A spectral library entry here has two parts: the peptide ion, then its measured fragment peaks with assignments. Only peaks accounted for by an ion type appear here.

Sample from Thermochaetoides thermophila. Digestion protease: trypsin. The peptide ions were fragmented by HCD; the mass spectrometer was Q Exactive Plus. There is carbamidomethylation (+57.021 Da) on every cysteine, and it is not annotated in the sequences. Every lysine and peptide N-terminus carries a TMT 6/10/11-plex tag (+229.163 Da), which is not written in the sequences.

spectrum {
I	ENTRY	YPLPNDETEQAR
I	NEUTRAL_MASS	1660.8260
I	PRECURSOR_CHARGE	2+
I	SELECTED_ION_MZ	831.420
n, Ion m/z, Abund, ion
1, 158.092, 2, y1-17
2, 175.119, 8, y1
3, 183.149, 4, int. PL-28
4, 211.144, 1, int. PL
5, 212.102, 2, int. PN
6, 229.129, 1, y2-17
7, 230.170, 56, tag ion
8, 246.155, 2, y2
9, 327.129, 4, int. PND
10, 357.187, 1, y3-17
11, 365.238, 33, a1
12, 374.214, 9, y3
13, 393.232, 64, b1
14, 456.172, 3, int. PNDE
15, 490.285, 7, b2
16, 503.256, 2, y4
17, 530.237, 8, y9^2+
18, 537.265, 2, int. PLPND
19, 575.374, 8, a3
20, 587.280, 1, y5-17
21, 603.369, 24, b3
22, 604.304, 9, y5
23, 635.305, 2, y11^2+
24, 686.265, 2, int. PNDETE
25, 715.336, 2, y6-18
26, 733.346, 25, y6
27, 814.464, 3, b5
28, 822.413, 4, precursor-18^2+
29, 822.910, 6, precursor-17^2+
30, 848.373, 5, y7
31, 929.491, 11, b6
32, 945.385, 2, y8-17
33, 962.418, 4, y8
34, 1042.441, 4, y9-17
35, 1058.535, 5, b7
36, 1059.466, 41, y9
37, 1159.581, 2, b8
38, 1172.552, 5, y10
39, 1251.596, 2, y11-18
40, 1252.583, 5, y11-17
41, 1269.604, 100, y11
42, 1288.625, 6, b9
43, 1416.680, 2, b10
}
Conf.: 99%

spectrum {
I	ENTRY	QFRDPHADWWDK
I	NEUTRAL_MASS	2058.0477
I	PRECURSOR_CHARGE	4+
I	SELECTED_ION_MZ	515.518
n, Ion m/z, Abund, ion
1, 110.071, 7, imm(H)
2, 159.091, 67, imm(W)
3, 230.170, 12, tag ion
4, 235.118, 7, int. PH
5, 330.680, 7, y3-17^2+
6, 337.516, 4, b6^3+
7, 376.275, 46, y1
8, 388.715, 42, b4^2+
9, 399.537, 16, b8^3+
10, 421.181, 9, int. DPHA
11, 437.242, 5, b5^2+
12, 461.565, 3, b9^3+
13, 461.899, 3, b9^3+ iso1
14, 491.302, 76, y2
15, 505.771, 16, b6^2+
16, 541.289, 7, b7^2+
17, 590.293, 3, b8-17^2+
18, 598.803, 100, b8^2+
19, 677.381, 27, y3
20, 691.843, 18, b9^2+
21, 759.397, 6, b4-17
22, 776.424, 12, b4
23, 863.459, 6, y4
24, 978.486, 3, y5
25, 1049.518, 3, y6
}
Conf.: 99%

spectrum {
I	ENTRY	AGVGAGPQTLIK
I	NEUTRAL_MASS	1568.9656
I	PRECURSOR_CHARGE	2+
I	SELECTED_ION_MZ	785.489
n, Ion m/z, Abund, ion
1, 226.118, 5, int. PQ
2, 230.170, 82, tag ion
3, 273.212, 17, a1
4, 301.206, 29, b1
5, 358.228, 35, b2
6, 376.275, 100, y1
7, 429.301, 34, a3
8, 456.291, 3, y6-17^2+
9, 457.296, 61, b3
10, 464.802, 3, y6^2+
11, 489.359, 48, y2
12, 514.318, 40, b4
13, 557.360, 23, a5
14, 585.354, 60, b5
15, 602.443, 28, y3
16, 614.385, 3, a6
17, 642.376, 59, b6
18, 703.491, 29, y4
19, 776.484, 39, precursor-18^2+
20, 776.983, 41, precursor-17^2+
21, 814.521, 3, y5-17
22, 839.490, 6, a8
23, 867.487, 23, b8
24, 928.602, 38, y6
25, 940.538, 8, a9
26, 950.524, 7, b9-18
27, 968.533, 30, b9
28, 985.623, 64, y7
29, 1053.622, 7, a10
30, 1056.660, 16, y8
31, 1063.612, 7, b10-18
32, 1081.619, 41, b10
33, 1113.681, 65, y9
34, 1166.708, 4, a11
35, 1194.703, 43, b11
36, 1269.770, 28, y11
}
Conf.: 99%